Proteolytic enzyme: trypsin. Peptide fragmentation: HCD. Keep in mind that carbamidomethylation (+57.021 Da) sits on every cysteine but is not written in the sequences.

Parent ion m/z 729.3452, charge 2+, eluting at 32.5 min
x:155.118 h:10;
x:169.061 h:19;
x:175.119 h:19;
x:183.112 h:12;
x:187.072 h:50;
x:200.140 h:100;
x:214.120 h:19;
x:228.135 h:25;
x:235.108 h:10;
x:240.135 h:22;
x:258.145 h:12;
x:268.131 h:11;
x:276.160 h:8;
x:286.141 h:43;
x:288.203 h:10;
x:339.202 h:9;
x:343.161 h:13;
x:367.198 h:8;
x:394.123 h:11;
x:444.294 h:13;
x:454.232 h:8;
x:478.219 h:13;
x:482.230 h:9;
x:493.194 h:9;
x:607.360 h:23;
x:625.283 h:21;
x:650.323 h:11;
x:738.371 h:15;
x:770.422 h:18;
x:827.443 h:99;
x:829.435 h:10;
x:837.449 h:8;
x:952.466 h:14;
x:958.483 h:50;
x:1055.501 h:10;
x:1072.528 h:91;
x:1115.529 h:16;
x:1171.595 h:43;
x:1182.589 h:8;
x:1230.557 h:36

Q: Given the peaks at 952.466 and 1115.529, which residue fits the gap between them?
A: For a gap of 163.063, the match is tyrosine (Y), with residue mass 163.063.

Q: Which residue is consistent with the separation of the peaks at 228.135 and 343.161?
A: The step is 115.026; aspartate (D) has residue mass 115.027 and matches it.

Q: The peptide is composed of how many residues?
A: Residues: 12.

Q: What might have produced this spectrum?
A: NIDYDVIFSDEK
Match probability: 0.99
Competing matches: none found

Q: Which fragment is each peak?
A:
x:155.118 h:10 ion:?;
x:169.061 h:19 ion:?;
x:175.119 h:19 ion:?;
x:183.112 h:12 ion:?;
x:187.072 h:50 ion:?;
x:200.140 h:100 ion:a2;
x:214.120 h:19 ion:?;
x:228.135 h:25 ion:b2;
x:235.108 h:10 ion:?;
x:240.135 h:22 ion:?;
x:258.145 h:12 ion:y2-18;
x:268.131 h:11 ion:?;
x:276.160 h:8 ion:y2;
x:286.141 h:43 ion:?;
x:288.203 h:10 ion:?;
x:339.202 h:9 ion:?;
x:343.161 h:13 ion:b3;
x:367.198 h:8 ion:?;
x:394.123 h:11 ion:internal DYD;
x:444.294 h:13 ion:?;
x:454.232 h:8 ion:?;
x:478.219 h:13 ion:y4;
x:482.230 h:9 ion:?;
x:493.194 h:9 ion:internal DYDV;
x:607.360 h:23 ion:?;
x:625.283 h:21 ion:y5;
x:650.323 h:11 ion:?;
x:738.371 h:15 ion:y6;
x:770.422 h:18 ion:?;
x:827.443 h:99 ion:?;
x:829.435 h:10 ion:?;
x:837.449 h:8 ion:y7;
x:952.466 h:14 ion:y8;
x:958.483 h:50 ion:?;
x:1055.501 h:10 ion:?;
x:1072.528 h:91 ion:?;
x:1115.529 h:16 ion:y9;
x:1171.595 h:43 ion:?;
x:1182.589 h:8 ion:?;
x:1230.557 h:36 ion:y10
Likely co-fragmented peptide: EGVVNMGYYGVLR, charge 2, m/z 728.87; its peaks: y1 175.12, b2 187.07, b3 286.14, y2 288.20, y4 444.29, y5 607.36, y6 770.42, y7 827.44, y8 958.48, y9 1072.53, y10 1171.60